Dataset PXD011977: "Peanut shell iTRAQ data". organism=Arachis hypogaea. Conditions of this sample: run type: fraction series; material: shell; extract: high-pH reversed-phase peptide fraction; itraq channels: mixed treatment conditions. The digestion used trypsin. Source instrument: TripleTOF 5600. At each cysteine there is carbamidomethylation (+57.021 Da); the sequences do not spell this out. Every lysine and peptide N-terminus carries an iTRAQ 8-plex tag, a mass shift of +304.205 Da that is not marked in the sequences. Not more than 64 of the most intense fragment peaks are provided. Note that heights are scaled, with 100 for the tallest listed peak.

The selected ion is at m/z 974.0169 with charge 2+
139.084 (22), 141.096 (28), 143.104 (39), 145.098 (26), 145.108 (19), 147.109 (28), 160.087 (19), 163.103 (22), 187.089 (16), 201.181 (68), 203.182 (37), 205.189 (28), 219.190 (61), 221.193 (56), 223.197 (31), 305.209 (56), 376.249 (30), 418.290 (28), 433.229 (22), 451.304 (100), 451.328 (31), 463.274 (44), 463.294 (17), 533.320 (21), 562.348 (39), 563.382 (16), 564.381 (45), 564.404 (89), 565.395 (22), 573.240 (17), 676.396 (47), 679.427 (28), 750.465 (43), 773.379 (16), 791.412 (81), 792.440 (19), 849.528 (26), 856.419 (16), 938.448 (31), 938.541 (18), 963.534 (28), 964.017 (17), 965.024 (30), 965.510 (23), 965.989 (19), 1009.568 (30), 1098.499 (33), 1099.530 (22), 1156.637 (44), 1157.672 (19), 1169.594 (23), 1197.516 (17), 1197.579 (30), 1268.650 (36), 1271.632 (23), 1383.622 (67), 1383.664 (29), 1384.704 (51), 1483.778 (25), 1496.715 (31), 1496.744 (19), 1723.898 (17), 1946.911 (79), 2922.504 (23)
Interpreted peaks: b_1+ at 376.249, b_2+ at 463.274, b_3+ at 562.348, y_2+ at 564.404, b_4+ at 676.396, y_3+ at 679.427, y_4+ at 750.465, b_5+ at 791.412, y_5+ at 849.528, p-H2O++ at 965.024, p-NH3++ at 965.510, y_6+ at 1009.568, b_7+ at 1098.499, y_7+ at 1156.637, a_8+ at 1169.594, b_8+ at 1197.579, b_10+ at 1383.664, b_11+ at 1496.744
Likeliest peptide: ASVNDFCVADLK
Posterior probability: 99%
Elemental formula: C71[13C]14H139N21[15N]2O26S | Calculated mass: 1946.0393 Da | Intensity explained: 32% | Bonds covered: 11 of 11 | Cleavage: one end was not made by the enzyme | Order not shown by the fragments: none